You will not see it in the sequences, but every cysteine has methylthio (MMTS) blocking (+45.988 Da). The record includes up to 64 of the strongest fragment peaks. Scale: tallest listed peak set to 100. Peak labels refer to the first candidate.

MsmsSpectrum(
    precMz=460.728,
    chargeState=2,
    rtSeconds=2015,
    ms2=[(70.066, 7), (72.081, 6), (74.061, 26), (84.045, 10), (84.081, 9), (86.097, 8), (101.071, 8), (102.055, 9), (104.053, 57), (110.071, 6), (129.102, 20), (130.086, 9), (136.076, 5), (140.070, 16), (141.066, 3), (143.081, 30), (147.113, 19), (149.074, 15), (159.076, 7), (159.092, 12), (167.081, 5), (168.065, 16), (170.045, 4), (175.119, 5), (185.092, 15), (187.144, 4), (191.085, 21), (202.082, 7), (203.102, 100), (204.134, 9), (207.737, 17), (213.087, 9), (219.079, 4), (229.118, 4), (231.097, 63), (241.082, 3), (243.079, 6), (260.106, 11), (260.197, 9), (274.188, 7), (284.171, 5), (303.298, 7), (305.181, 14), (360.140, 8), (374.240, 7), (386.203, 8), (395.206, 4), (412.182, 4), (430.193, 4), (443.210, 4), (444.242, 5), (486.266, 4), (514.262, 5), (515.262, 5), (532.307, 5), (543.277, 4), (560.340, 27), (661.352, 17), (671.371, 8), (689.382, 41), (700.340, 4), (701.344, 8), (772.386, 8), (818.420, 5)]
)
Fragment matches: 147.113 -> y1 | 204.134 -> y2 | 305.181 -> y3 | 532.307 -> y5 | 661.352 -> y6 | 395.206 -> y7++ | 260.106 -> b2 | 129.102 -> y1-H2O | 130.086 -> y1-NH3 | 772.386 -> y7-NH3 | 386.203 -> y7-H2O++ | 243.079 -> b2-NH3 | 74.061 -> T immonium | 84.045 -> E-H2O immonium | 84.081 -> K-NH3 immonium | 86.097 -> L/I immonium | 101.071 -> Q immonium | 102.055 -> E immonium | 104.053 -> M immonium
Best match: MQENITGK
Match confidence: almost certain, 99%
PTMs: none
Chemical formula: C37H65N11O14S
Monoisotopic mass: 919.4433 Da
Matched intensity: 32%
Cleavages seen: 6 of 7
Protein match: Ribosomal L1 domain-containing protein 1 (Rsl1d1, Q8BVY0)
Position in protein: 368-375
Organism: Mus musculus
Order not shown by the fragments: N4-I5

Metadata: Organism: Mus musculus. Recorded for this sample: strain: TSGFP trophoblast stem cell line; material: trophoblast stem cells; genotype: Tbl1x-3xFlag overexpression; treatment: PD0325901; dose: 3 µM; extract: anti-FLAG co-immunoprecipitation of nuclear extract, on-bead digest; method: Q Exactive HF. The peptides come from proteins digested with trypsin. The fragments were produced by HCD.